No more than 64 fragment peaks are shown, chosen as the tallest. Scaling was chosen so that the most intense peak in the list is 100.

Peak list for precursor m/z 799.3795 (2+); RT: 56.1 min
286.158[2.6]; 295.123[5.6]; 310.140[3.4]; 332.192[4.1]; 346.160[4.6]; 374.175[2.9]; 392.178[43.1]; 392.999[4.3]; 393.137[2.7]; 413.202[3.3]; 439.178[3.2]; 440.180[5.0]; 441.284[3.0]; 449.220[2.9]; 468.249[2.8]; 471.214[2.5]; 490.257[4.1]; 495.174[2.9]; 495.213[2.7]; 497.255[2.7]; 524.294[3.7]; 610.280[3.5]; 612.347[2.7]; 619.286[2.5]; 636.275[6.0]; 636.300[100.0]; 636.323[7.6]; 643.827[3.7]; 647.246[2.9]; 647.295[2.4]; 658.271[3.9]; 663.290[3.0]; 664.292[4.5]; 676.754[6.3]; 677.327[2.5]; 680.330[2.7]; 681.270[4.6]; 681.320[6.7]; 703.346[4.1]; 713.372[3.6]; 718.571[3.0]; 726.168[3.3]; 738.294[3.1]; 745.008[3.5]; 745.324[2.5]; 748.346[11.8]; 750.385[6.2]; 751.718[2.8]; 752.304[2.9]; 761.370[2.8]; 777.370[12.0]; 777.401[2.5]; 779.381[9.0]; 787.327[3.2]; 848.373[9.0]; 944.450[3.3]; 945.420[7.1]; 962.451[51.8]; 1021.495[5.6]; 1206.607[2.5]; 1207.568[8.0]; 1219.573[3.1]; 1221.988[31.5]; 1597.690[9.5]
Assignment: NAPPDEGPAIPFPFE
P(correct): 0.40
Lower-ranked matches: other (confidence 0.60)
Observed mass: 1596.744 Da
Fragment ions:
286.158[2.6] [n/a]; 295.123[5.6] [n/a]; 310.140[3.4] [internal-PPD]; 332.192[4.1] [n/a]; 346.160[4.6] [n/a]; 374.175[2.9] [y3-18]; 392.178[43.1] [y3]; 392.999[4.3] [n/a]; 393.137[2.7] [n/a]; 413.202[3.3] [n/a]; 439.178[3.2] [n/a]; 440.180[5.0] [n/a]; 441.284[3.0] [n/a]; 449.220[2.9] [n/a]; 468.249[2.8] [n/a]; 471.214[2.5] [n/a]; 490.257[4.1] [n/a]; 495.174[2.9] [n/a]; 495.213[2.7] [b5]; 497.255[2.7] [n/a]; 524.294[3.7] [n/a]; 610.280[3.5] [n/a]; 612.347[2.7] [n/a]; 619.286[2.5] [n/a]; 636.275[6.0] [n/a]; 636.300[100.0] [y5]; 636.323[7.6] [n/a]; 643.827[3.7] [n/a]; 647.246[2.9] [n/a]; 647.295[2.4] [n/a]; 658.271[3.9] [n/a]; 663.290[3.0] [n/a]; 664.292[4.5] [n/a]; 676.754[6.3] [n/a]; 677.327[2.5] [n/a]; 680.330[2.7] [n/a]; 681.270[4.6] [n/a]; 681.320[6.7] [n/a]; 703.346[4.1] [n/a]; 713.372[3.6] [n/a]; 718.571[3.0] [n/a]; 726.168[3.3] [n/a]; 738.294[3.1] [n/a]; 745.008[3.5] [n/a]; 745.324[2.5] [n/a]; 748.346[11.8] [n/a]; 750.385[6.2] [n/a]; 751.718[2.8] [n/a]; 752.304[2.9] [n/a]; 761.370[2.8] [n/a]; 777.370[12.0] [n/a]; 777.401[2.5] [n/a]; 779.381[9.0] [n/a]; 787.327[3.2] [n/a]; 848.373[9.0] [n/a]; 944.450[3.3] [b10-18]; 945.420[7.1] [b10-17]; 962.451[51.8] [b10]; 1021.495[5.6] [n/a]; 1206.607[2.5] [n/a]; 1207.568[8.0] [n/a]; 1219.573[3.1] [n/a]; 1221.988[31.5] [n/a]; 1597.690[9.5] [n/a]

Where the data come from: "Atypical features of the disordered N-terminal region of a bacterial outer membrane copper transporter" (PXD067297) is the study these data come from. The sample comes from Caulobacter vibrioides NA1000. The sample: strain: NA1000; medium: PYE. For digestion, trypsin was used. What were the spectra measured on? timsTOF Pro.